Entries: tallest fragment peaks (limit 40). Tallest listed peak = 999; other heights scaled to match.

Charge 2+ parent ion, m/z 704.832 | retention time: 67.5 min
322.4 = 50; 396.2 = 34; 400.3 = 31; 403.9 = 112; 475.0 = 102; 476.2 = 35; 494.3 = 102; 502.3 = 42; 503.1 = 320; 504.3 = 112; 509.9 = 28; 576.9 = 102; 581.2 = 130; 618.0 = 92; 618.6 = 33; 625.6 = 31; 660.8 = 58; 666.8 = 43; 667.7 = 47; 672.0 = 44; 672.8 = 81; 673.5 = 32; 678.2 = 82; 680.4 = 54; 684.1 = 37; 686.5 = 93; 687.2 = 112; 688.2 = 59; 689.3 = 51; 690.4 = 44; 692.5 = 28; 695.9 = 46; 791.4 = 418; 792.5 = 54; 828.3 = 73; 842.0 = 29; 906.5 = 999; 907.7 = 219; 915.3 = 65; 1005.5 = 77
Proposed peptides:
- C[Pyro-carbamidomethyl]LFVDPLSGDFR, 75%
Matched peaks: y7 2+ (396.2); b3 (403.9); a4 (475.0); y4 (494.3); b4 (503.1); b4 isotope (504.3); y10 2+ (576.9); y5 (581.2); b5 (618.0); a6 (687.2); precursor-H2O 2+ (695.9); y7 (791.4); y7 isotope (792.5); b7 (828.3); y8 (906.5); y8 isotope (907.7); b8 (915.3); y9 (1005.5)

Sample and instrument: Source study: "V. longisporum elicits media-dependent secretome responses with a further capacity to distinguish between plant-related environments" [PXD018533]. Sample organism: Verticillium longisporum. Recorded for this sample: strain: Vl43; material: culture supernatant (exoproteome); medium: simulated xylem medium; time: 4 days in test medium after 4 days pre-culture. Proteins were subjected to digestion with trypsin. Data were collected with CID fragmentation on LTQ Orbitrap Velos. Fragment m/z values are accurate only to about 0.5.